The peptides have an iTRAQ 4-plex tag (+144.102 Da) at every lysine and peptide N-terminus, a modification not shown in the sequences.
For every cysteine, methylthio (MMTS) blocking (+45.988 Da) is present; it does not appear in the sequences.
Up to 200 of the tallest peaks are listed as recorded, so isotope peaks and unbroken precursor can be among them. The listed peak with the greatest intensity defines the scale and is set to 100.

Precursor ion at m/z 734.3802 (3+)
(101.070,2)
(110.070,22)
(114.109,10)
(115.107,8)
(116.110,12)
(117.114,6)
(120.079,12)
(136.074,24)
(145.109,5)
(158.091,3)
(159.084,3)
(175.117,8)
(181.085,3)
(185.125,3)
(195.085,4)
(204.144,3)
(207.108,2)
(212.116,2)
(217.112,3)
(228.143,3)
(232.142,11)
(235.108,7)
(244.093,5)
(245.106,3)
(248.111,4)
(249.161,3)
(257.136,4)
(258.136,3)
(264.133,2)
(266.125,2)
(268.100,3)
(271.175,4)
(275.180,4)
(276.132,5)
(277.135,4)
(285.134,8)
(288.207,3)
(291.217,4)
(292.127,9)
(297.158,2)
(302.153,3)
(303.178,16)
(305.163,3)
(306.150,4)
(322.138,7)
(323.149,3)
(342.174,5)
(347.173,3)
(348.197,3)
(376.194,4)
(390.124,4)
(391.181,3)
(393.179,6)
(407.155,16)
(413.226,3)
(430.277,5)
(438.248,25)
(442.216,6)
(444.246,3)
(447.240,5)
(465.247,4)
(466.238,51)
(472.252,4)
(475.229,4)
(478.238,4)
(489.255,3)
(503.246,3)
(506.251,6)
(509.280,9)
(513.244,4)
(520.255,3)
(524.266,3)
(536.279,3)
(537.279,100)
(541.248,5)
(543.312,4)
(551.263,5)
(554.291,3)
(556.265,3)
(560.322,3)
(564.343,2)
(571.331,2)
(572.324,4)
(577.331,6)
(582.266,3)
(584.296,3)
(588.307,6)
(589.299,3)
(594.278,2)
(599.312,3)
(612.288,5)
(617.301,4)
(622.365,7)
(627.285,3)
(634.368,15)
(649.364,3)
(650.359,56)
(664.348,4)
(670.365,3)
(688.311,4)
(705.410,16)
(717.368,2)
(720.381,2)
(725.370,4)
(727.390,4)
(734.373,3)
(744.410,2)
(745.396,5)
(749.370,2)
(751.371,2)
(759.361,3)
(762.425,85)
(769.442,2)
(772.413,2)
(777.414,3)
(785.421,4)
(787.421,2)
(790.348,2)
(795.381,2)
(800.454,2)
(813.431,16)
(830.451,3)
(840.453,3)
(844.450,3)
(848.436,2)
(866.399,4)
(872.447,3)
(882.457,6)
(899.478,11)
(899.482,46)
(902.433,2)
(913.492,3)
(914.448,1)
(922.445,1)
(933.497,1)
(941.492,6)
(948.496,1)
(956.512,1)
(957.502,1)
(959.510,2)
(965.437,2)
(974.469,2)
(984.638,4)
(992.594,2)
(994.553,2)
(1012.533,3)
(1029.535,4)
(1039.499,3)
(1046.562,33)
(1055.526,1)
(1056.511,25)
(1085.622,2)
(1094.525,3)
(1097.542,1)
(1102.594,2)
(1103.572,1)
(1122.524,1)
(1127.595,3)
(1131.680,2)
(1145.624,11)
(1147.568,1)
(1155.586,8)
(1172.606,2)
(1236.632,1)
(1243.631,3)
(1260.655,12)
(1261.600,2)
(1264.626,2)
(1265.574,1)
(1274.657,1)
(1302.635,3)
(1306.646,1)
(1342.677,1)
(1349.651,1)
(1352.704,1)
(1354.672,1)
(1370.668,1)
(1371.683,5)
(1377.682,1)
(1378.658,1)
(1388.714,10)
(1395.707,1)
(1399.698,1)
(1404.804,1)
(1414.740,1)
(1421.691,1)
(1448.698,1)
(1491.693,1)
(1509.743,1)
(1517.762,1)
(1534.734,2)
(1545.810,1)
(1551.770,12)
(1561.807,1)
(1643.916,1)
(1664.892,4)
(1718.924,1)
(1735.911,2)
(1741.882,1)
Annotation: Q immonium = 101.070; H immonium = 110.070; reporter ion = 114.109; reporter ion = 115.107; reporter ion = 116.110; reporter ion = 117.114; F immonium = 120.079; Y immonium = 136.074; tag ion = 145.109; y1-NH3 = 158.091; y1 = 175.117; a1 = 204.144; b1 = 232.142; internal-AY = 235.108; internal-QD = 244.093; internal-YQ-CO = 264.133; internal-HGA = 266.125; y2-NH3 = 271.175; a2 = 275.180; internal-AGF = 276.132; internal-FH = 285.134; y2 = 288.207; internal-YQ = 292.127; b2 = 303.178; internal-AGFA = 347.173; internal-YQD = 407.155; y4 = 430.277; a3 = 438.248; b3 = 466.238; b4 = 537.279; y5-NH3 = 560.322; a5 = 622.365; y6 = 634.368; b5 = 650.359; y7 = 705.410; y8-NH3 = 745.396; y8 = 762.425; b6 = 813.431; y9-NH3 = 882.457; y9 = 899.482; a7 = 913.492; b7 = 941.492; y10-NH3 = 1029.535; b8-NH3 = 1039.499; y10 = 1046.562; b8 = 1056.511; y11 = 1145.624; b9 = 1155.586; y12-NH3 = 1243.631; y12 = 1260.655; a10 = 1274.657; b10 = 1302.635; y13-NH3 = 1371.683; y13 = 1388.714; b11-H2O = 1421.691; y14-NH3 = 1534.734; y14 = 1551.770; y16 = 1735.911
Proposed sequence: SAYAIYQDVFHGAGFAALR
Certainty: very strong
Modified residues: only the fixed ones | Error: +0.0 ppm | Share of listed intensity explained: 67% | Bond coverage: 16 of 18 | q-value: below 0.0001 | From protein: Transaldolase (tal, A0A2W1K779) | Position in protein: 235-253 | Protein's organism: Acidithiobacillus ferrooxidans

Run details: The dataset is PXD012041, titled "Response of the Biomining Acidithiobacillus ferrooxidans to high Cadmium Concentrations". Taxonomy: Acidithiobacillus ferrooxidans ATCC 53993. Sample conditions: strain: ATCC 53993; material: cells; itraq mix: control (114), adapted to 100 mM CdSO4 (115), 60 min shock in 75 mM CdSO4 (116). Digested with trypsin. Measured on TripleTOF 5600.